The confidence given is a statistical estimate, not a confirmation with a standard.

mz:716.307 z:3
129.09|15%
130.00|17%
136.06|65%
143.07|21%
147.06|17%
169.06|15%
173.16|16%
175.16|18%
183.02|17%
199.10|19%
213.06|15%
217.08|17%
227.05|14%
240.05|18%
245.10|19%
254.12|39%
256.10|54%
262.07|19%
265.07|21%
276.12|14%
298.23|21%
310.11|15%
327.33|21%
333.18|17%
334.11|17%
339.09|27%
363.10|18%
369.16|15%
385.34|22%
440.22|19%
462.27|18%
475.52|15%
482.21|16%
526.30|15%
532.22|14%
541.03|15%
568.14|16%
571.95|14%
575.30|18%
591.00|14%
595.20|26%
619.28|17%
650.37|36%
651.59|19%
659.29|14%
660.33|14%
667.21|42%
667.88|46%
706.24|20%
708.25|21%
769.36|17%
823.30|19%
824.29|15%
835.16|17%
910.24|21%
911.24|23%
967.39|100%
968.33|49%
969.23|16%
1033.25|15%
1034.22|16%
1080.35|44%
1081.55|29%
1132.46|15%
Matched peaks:
m/z 136.06: Imm-Y
m/z 256.10: b3
m/z 143.07: b2
m/z 706.24: y6
m/z 245.10: y2-NH3
m/z 262.07: y2
m/z 440.22: b5
m/z 462.27: y4
m/z 130.00: y1-NH3
m/z 147.06: y1
m/z 835.16: y7
m/z 333.18: y3
m/z 568.14: b6
m/z 1132.46: y10-H3PO4
m/z 369.16: b4
Candidates:
#1 AALLAQYADVT[+79.9663]DEEDEADK 0.75
#2 AALLAQY[+79.9663]ADVTDEEDEADK 0.25
Taxon: Mus musculus
Precursor neutral mass: 2145.899 Da

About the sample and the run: The sample was taken from Mus musculus. The sample: material: endothelial cells; extract: phosphopeptide enrichment, TiO2. The mass spectrometer was Orbitrap Fusion Lumos. Fragment tolerance: 0.5 m/z.